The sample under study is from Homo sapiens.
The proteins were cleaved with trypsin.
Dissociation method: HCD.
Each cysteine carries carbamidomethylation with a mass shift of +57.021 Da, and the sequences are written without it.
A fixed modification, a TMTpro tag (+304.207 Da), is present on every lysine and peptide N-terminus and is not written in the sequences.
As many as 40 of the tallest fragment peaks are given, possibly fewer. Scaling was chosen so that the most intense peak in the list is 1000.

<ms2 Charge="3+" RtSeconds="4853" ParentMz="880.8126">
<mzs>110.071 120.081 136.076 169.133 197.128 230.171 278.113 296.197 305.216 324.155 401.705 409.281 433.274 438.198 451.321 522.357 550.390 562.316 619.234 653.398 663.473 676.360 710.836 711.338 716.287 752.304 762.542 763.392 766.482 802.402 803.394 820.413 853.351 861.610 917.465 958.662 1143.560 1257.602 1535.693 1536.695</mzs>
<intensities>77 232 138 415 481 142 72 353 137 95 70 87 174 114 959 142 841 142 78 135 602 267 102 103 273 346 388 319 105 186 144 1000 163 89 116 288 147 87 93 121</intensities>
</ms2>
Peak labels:
120.081,F immonium
136.076,Y immonium
169.133,internal-PV-CO
197.128,internal-PV
278.113,internal-NY
296.197,internal-PVV
305.216,tag ion
324.155,internal-PPE
409.281,internal-PVVI
433.274,b1
438.198,internal-PPEN
451.321,y1
550.390,y2
562.316,b2
619.234,internal-PENYD
663.473,y3
676.360,b3
716.287,internal-PPENYD
762.542,y4
763.392,b4
802.402,b5-H2O
803.394,b5-NH3
820.413,b5
861.610,y5
917.465,b6
958.662,y6
1143.560,b8
1257.602,b9
1535.693,b11
1536.695,b11 iso1
Assignment: QENSGPPENYDFPVVIVK (prob. 99%)
Modifications: only the fixed ones; Matched intensity: 86%; Bond coverage: 15 of 17; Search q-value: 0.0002; Species: Homo sapiens